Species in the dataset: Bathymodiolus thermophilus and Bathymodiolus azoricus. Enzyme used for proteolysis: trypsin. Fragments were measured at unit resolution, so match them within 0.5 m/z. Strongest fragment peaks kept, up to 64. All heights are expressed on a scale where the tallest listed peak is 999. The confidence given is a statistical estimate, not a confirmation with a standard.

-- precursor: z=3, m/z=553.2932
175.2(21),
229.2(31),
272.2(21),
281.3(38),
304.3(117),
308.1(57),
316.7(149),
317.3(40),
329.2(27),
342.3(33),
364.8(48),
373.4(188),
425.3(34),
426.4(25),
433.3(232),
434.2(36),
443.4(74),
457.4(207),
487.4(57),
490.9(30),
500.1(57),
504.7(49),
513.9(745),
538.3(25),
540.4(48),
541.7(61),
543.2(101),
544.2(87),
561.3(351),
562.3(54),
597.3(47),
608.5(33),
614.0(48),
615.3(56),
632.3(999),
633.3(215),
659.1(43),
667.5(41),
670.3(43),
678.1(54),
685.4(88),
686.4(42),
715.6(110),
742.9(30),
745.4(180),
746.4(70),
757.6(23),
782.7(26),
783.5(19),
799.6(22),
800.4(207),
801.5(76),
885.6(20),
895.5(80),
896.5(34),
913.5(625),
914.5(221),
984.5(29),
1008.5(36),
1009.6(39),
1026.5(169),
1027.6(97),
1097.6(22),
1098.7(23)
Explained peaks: y1 +R (175.2), y2 +E (304.3), y3 +E (433.3), y4 +Q (561.3), y5 +A (632.3), y5++ (316.7), y6 +I (745.4), y6++ (373.4), y8++ +DL (487.4), y10++ +LE (608.5), y11++ +T (659.1), y12++ +L (715.6), b2 +ID (229.2), b3 +L (342.3), b4 +T (443.4), b6 +LE (685.4), b7 +D (800.4), b8 +L (913.5), b8++ (457.4), b9 +I (1026.5), b9++ (513.9), b10 +A (1097.6), y5-NH3 (615.3), b4-H2O (425.3), b6-H2O (667.5), b8-H2O (895.5), y3 M+1 (434.2), y4 M+1 (562.3), y5 M+1 (633.3), b6 M+1 (686.4), y6 M+1 (746.4), b7 M+1 (801.5), b8-H2O M+1 (896.5), b8 M+1 (914.5), b9 M+1 (1027.6)
Sequences that fit: {"IDLTLEDLIAQEER": "99%"}
Modifications: none | Chemical formula: C71H120N18O27 | Monoisotopic mass: 1656.8570 Da | Explained intensity: 83% | Bond coverage: 11 of 13 | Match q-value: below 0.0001 | Observed mass: 1656.858 Da | Residues whose order the peaks leave open: I1-D2, L5-E6